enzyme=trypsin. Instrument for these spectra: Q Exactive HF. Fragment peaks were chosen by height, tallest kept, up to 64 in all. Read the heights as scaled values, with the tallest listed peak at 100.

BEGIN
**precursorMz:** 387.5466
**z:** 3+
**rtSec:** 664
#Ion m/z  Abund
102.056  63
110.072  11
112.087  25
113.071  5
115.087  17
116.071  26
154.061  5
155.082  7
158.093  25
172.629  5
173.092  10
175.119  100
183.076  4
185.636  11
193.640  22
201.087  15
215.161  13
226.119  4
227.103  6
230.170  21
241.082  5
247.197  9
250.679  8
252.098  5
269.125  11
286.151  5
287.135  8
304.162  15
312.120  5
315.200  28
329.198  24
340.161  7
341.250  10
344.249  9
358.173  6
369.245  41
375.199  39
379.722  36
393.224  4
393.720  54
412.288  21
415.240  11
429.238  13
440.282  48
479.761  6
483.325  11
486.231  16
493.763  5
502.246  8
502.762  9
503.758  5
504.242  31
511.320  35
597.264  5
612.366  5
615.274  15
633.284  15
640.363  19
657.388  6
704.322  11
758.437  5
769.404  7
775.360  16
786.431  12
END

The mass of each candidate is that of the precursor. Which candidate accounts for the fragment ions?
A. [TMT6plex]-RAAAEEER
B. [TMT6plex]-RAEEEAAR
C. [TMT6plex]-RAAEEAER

C. Matched b and y ions: 8 for A, 5 for B and 14 for C.

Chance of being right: 99%
Fragment matches: y1 = 175.119 | E immonium = 102.056 | b5(2+) = 393.720 | b2-NH3 = 440.282 | y3 = 375.199 | b3-NH3 = 511.320 | y4 = 504.242 | R-NH3 immonium = 112.087 | y1-NH3 = 158.093 | b4(2+) = 329.198 | b1(2+) = 193.640 | intact tag = 230.170 | b4-NH3 = 640.363 | y7 = 775.360 | y4-H2O = 486.231 | AE internal = 201.087 | y5-H2O = 615.274 | y5 = 633.284 | y2 = 304.162 | b6(2+) = 429.238 | b5 = 786.431 | y6 = 704.322 | AE-CO internal = 173.092 | y2-NH3 = 287.135 | b5-NH3 = 769.404 | y3-NH3 = 358.173 | b4 = 657.388 | a5 = 758.437 | y2-H2O = 286.151 | b7(2+) = 493.763 | AE-H2O internal = 183.076